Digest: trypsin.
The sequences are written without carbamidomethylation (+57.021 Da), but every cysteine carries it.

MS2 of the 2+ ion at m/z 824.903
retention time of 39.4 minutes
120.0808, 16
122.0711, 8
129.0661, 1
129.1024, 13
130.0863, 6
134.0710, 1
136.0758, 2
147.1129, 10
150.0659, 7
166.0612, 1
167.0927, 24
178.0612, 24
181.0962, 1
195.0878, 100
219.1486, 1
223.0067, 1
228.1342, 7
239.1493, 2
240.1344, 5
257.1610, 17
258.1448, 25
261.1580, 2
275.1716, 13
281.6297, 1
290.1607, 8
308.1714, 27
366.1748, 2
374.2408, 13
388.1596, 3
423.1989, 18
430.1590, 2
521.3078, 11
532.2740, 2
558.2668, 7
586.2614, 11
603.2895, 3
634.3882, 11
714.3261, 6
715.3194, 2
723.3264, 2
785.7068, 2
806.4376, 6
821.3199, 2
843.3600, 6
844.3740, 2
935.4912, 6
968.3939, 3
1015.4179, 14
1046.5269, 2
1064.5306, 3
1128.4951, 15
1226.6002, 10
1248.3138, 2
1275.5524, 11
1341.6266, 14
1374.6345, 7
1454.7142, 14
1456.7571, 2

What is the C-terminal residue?
Residue: lysine (K).

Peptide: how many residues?
The peptide is 14 residues long.

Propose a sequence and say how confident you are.
GHLDYQEGDLFVQK
Certainty: confident, 99%

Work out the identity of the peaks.
120.0808 = imm. F; 129.1024 = y1-H2O; 130.0863 = y1-NH3; 136.0758 = imm. Y; 147.1129 = y1; 167.0927 = a2; 195.0878 = b2; 228.1342 = int. VQ; 257.1610 = y2-H2O; 258.1448 = y2-NH3; 261.1580 = int. LF; 275.1716 = y2; 290.1607 = b3-H2O; 308.1714 = b3; 366.1748 = int. HLD; 374.2408 = y3; 423.1989 = b4; 430.1590 = int. QEGD; 521.3078 = y4; 532.2740 = y9++; 558.2668 = a5; 586.2614 = b5; 634.3882 = y5; 714.3261 = b6; 806.4376 = y7; 843.3600 = b7; 935.4912 = y8; 1015.4179 = b9; 1046.5269 = y9-NH3; 1128.4951 = b10; 1226.6002 = y10; 1275.5524 = b11; 1341.6266 = y11; 1374.6345 = b12; 1454.7142 = y12

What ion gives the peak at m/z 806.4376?
The peak at m/z 806.4376 belongs to y7, i.e. the last 7 residues (GDLFVQK), charge 1+.